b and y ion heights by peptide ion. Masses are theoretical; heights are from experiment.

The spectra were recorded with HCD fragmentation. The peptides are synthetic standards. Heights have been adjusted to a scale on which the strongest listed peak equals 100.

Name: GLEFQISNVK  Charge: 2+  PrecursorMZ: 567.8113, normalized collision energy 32
147.113 49 y(1)
171.113 100 b(2)
246.181 13 y(2)
300.155 45 b(3)
360.224 46 y(3)
418.237 11 y(7)++
447.256 68 y(4)
482.759 3 y(8)++
560.340 52 y(5)
688.399 22 y(6)
835.467 81 y(7)
889.441 3 b(8)
964.510 26 y(8)

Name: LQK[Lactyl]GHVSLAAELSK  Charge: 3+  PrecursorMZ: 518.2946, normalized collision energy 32
147.113 70 y(1)
234.145 55 y(2)
238.639 2 y(4)++
242.150 32 b(2)
274.158 2 y(5)++
318.677 39 b(5)++
347.229 19 y(3)
366.219 6 y(7)++
411.727 17 b(7)++
442.266 18 b(3)
459.269 12 y(9)++
468.269 2 b(8)++
476.271 23 y(4)
499.287 17 b(4)
503.788 22 b(9)++
527.798 14 y(10)++
547.309 29 y(5)
603.828 2 b(11)++
618.346 31 y(6)
636.346 23 b(5)
656.367 71 y(12)++
703.886 6 b(13)++
720.396 9 y(13)++
731.430 27 y(7)
735.415 4 b(6)
818.462 100 y(8)
822.447 74 b(7)
917.530 16 y(9)
1054.589 4 y(10)
1111.611 4 y(11)

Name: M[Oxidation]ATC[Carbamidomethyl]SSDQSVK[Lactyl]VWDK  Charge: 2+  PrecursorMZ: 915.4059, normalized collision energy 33
147.113 29 y(1)
219.080 100 b(2)
262.140 49 y(2)
320.127 28 b(3)
448.219 99 y(3)
547.287 62 y(4)
747.404 58 y(5)
846.472 13 y(6)
933.504 27 y(7)
1061.563 15 y(8)
1176.589 20 y(9)
1263.622 30 y(10)
1350.654 35 y(11)

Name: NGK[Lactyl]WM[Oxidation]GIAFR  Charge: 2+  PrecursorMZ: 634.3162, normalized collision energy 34
172.072 12 b(2)
175.119 76 y(1)
322.187 17 y(2)
372.188 100 b(3)
393.224 53 y(3)
506.309 10 y(4)
558.267 5 b(4)
563.330 92 y(5)
710.365 46 y(6)
896.445 76 y(7)

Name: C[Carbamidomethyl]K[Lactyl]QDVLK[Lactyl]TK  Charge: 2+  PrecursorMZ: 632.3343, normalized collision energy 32
147.113 100 y(1)
248.160 48 y(2)
361.154 11 b(2)
448.277 29 y(3)
489.213 2 b(3)
552.319 6 y(8)++
561.361 27 y(4)
604.240 2 b(4)
660.429 20 y(5)
775.456 36 y(6)
903.515 81 y(7)
1016.508 4 b(7)
1103.631 6 y(8)

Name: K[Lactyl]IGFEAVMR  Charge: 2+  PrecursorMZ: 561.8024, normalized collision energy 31
175.119 21 y(1)
306.159 4 y(2)
314.207 7 b(2)
371.229 8 b(3)
409.226 1 b(7)++
476.265 9 y(4)
518.297 2 b(4)
605.308 8 y(5)
752.376 3 y(6)
809.397 100 y(7)
922.482 12 y(8)